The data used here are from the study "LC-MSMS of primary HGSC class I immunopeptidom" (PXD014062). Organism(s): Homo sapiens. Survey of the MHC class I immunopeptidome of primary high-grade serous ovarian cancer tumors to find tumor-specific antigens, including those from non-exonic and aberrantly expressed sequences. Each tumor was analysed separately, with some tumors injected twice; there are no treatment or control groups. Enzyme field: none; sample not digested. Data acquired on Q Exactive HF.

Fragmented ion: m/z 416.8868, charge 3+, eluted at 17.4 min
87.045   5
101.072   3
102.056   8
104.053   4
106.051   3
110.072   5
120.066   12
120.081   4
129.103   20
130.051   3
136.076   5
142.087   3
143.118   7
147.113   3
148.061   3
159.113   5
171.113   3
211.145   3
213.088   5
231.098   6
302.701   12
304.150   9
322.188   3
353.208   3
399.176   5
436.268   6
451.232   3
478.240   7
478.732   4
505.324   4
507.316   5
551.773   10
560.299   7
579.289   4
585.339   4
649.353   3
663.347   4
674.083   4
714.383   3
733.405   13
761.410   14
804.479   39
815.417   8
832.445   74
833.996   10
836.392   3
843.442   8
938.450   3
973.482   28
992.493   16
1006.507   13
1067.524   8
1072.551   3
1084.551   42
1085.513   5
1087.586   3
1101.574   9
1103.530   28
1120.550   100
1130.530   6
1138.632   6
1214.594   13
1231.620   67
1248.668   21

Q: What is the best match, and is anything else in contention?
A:
- KQREQQERF, 99%

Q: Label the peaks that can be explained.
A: 101.072 is immonium Q, 102.056 is immonium E, 120.081 is immonium F, 322.188 is y2+, 451.232 is y3+, 551.773 is y8-H2O++, 579.289 is y4+, 836.392 is y6+, 992.493 is y7+, 1103.530 is y8-NH3+, 1120.550 is y8+

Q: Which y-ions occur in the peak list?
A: y2, y3, y4, y6, y7 and y8.

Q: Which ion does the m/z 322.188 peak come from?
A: m/z 322.188 is due to y2+, that is, the last 2 residues (RF), charge 1+.